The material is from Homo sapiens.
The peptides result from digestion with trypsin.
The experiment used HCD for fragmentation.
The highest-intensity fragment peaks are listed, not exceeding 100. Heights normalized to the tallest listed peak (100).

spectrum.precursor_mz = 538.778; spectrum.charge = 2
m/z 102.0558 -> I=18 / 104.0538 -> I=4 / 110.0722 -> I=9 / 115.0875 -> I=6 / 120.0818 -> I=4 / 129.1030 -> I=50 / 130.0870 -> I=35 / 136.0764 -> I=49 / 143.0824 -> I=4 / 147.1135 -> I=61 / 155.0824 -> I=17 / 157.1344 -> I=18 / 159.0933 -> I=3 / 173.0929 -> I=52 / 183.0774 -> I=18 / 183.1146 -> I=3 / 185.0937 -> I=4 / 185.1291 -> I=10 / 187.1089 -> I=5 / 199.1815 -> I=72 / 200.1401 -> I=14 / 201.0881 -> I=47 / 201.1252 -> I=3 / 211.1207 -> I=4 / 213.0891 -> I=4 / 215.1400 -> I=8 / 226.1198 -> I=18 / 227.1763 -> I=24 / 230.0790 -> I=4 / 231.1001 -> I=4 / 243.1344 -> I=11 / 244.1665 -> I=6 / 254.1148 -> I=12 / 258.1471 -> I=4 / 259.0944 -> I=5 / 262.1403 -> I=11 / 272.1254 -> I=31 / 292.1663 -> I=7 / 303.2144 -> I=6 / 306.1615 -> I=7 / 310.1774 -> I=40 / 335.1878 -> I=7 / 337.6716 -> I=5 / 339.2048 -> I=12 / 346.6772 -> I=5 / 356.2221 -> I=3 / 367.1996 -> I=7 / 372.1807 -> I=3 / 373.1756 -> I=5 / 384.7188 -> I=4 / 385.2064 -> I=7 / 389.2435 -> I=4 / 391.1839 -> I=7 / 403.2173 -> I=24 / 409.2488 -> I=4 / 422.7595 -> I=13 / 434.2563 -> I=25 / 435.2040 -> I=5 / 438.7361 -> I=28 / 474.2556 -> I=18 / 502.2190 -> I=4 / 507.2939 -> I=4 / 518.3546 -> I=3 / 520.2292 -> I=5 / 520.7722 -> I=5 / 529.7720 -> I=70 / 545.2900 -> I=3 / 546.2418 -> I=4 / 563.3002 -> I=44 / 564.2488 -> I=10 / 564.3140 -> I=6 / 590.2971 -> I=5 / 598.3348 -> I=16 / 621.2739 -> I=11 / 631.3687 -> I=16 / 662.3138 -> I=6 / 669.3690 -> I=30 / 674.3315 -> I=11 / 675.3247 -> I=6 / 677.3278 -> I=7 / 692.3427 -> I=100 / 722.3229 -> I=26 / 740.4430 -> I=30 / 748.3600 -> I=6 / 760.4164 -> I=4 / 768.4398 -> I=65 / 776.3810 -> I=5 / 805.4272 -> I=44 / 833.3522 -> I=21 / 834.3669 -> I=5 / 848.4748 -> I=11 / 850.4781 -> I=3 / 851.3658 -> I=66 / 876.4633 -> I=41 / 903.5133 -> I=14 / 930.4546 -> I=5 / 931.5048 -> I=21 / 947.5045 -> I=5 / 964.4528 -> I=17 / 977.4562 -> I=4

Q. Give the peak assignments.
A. a1 = 102.0558, imm M = 104.0538, int. AA-CO = 115.0875, y1-H2O = 129.1030, y1-NH3 = 130.0870, int. AA = 143.0824, y1 = 147.1135, int. AL-CO = 157.1344, a2 = 173.0929, b2-H2O = 183.0774, int. AL = 185.1291, b2 = 201.0881, int. LE-CO = 215.1400, int. EE-CO = 231.1001, int. LE = 243.1344, b3-H2O = 254.1148, int. EE = 259.0944, b3 = 272.1254, y2 = 303.2144, y5-H2O^2 = 337.6716, y5^2 = 346.6772, b4-H2O = 367.1996, int. LEE = 372.1807, b4 = 385.2064, y6^2 = 403.2173, y3 = 434.2563, y7^2 = 438.7361, y8^2 = 474.2556, parent-H2O^2 = 529.7720, y4-H2O = 545.2900, y4 = 563.3002, y5-H2O = 674.3315, y5 = 692.3427, y6 = 805.4272, y7 = 876.4633, y8 = 947.5045

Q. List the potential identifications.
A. EAALEEMRK
How sure: high, 99%

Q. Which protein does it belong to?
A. Ligand-dependent nuclear receptor-interacting factor 1 (LRIF1, Q5T3J3), residues 756 to 764.

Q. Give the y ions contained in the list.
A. y1, y2, y3, y4, y5, y6, y7 and y8.

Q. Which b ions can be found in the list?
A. b2, b3 and b4.